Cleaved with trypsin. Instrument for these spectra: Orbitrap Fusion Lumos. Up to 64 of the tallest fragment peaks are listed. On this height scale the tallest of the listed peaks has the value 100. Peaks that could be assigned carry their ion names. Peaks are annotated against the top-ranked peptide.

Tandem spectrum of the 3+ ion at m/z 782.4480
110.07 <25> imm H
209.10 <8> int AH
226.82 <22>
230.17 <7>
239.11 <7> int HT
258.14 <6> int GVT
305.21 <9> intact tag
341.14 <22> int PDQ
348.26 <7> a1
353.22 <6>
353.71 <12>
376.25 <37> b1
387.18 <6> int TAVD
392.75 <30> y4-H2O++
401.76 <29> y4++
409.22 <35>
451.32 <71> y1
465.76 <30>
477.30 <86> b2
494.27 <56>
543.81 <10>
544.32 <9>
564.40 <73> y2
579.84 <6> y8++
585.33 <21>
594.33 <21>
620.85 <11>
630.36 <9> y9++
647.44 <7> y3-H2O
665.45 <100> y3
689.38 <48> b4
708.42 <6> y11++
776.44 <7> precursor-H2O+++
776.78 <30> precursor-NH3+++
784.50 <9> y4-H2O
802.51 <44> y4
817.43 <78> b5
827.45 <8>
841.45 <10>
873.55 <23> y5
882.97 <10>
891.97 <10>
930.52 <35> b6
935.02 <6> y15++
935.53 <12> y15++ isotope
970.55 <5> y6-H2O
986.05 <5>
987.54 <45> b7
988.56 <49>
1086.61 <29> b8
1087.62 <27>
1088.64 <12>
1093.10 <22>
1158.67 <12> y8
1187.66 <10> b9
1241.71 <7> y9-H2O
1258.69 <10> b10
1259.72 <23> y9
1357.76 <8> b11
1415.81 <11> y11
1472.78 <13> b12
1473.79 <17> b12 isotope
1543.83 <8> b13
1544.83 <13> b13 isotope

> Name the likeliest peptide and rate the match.
[TMTpro]-ATPDQLGVTAVDAHTLK[TMTpro] 99%

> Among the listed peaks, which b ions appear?
b1, b2, b4, b5, b6, b7, b8, b9, b10, b11, b12 and b13.

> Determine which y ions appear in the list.
y1, y2, y3, y4, y5, y8, y9, y11 and y15.

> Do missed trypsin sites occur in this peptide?
Zero missed sites.